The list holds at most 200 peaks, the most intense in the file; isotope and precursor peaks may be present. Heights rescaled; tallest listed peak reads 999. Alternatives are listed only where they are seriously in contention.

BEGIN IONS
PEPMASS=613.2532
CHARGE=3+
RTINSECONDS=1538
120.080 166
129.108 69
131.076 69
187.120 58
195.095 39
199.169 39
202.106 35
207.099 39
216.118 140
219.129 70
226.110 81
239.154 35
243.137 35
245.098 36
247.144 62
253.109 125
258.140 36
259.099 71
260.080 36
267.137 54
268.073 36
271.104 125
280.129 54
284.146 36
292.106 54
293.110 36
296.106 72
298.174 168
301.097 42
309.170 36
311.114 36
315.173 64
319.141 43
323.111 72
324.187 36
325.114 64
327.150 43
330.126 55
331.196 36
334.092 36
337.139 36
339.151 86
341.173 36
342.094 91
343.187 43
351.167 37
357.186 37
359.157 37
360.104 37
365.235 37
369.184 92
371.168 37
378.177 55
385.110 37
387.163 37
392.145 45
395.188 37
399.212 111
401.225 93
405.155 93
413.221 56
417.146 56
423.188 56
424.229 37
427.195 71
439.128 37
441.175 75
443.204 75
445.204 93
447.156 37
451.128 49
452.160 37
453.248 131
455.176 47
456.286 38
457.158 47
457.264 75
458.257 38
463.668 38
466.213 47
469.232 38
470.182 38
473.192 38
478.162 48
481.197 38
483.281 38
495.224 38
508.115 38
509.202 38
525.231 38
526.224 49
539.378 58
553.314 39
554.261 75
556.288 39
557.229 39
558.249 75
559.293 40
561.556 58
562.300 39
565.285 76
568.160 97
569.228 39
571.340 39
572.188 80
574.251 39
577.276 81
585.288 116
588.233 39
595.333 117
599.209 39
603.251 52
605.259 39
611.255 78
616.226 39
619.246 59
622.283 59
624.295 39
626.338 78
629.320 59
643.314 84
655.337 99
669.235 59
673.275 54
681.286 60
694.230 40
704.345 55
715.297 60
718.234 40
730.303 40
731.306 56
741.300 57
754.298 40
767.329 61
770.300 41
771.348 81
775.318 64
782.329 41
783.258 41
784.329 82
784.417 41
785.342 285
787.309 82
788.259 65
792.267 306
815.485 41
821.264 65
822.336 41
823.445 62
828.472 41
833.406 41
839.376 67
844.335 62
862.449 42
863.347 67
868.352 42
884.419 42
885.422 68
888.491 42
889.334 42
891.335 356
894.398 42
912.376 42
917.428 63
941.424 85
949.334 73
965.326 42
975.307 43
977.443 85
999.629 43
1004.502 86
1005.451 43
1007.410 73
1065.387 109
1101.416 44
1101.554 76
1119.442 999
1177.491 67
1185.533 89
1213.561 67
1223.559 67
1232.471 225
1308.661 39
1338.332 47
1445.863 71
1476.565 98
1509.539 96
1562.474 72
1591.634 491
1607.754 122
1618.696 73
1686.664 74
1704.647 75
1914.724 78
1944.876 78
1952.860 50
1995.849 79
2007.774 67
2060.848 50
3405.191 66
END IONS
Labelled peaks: 792.267 is b7, 891.335 is b8 +V, 1119.442 is b10 +ID, 1232.471 is b11 +I, 681.286 is b12(2+) +E, 1476.565 is b13 +D, 1591.634 is b14 +D, 1704.647 is b15 +L, 588.233 is y5-18, 784.329 is y14-18(2+), 292.106 is b3-18, 330.126 is b6-18(2+), 1101.416 is b10-18, 787.309 is b14-18(2+), 1686.664 is b15-18, 342.094 is int EDD-18, 360.104 is int EDD, 473.192 is int DIED
Leading candidate: HDGHDDDVIDIEDDLD
Certainty: very high
Molecular formula: C74H108N20O35
Calculated monoisotopic mass: 1836.7286 Da
Error: +5.0 ppm
Intensity explained: 23%
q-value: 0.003
Protein: Calnexin (CANX, P27824)

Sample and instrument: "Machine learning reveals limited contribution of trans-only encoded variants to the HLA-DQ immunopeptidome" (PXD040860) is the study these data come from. Taxonomy: Homo sapiens. Experimental condition: run type: fraction series; strain: IHW09031; material: HLA-homozygous B lymphoblastoid cells; medium: RPMI with 15% fetal bovine serum and sodium pyruvate; extract: HLA-DQ-bound peptides (SPVL3 antibody affinity eluate); fraction: RP-HPLC fraction 21. Digestion protocol: none (no protease). These spectra were measured on TripleTOF 5600.